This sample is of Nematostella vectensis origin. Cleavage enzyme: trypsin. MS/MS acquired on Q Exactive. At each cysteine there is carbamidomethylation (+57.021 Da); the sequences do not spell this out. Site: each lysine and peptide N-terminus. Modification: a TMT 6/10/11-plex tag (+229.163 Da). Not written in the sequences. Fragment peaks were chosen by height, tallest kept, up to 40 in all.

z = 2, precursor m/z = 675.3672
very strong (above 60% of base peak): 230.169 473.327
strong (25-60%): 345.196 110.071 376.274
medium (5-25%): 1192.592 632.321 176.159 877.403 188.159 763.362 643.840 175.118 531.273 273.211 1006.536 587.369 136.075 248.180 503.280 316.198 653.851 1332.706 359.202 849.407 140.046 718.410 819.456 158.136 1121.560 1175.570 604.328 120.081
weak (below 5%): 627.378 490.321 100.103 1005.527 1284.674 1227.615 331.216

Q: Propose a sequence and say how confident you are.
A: DWTMNPK
Confidence: firm

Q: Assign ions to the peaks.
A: tag ion at 230.17 | b(1) at 345.20 | y(1) at 376.27 | y(2) at 473.33 | b(2) at 531.27 | y(3) at 587.37 | a(3) at 604.33 | b(3) at 632.32 | y(4) at 718.41 | b(4) at 763.36 | y(5) at 819.46 | a(5) at 849.41 | b(5) at 877.40 | y(6) at 1005.53

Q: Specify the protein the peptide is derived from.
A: Non-haem dioxygenase N-terminal domain-containing protein (NEMVEDRAFT_v1g219987, A7SZI3), residues 359 to 365.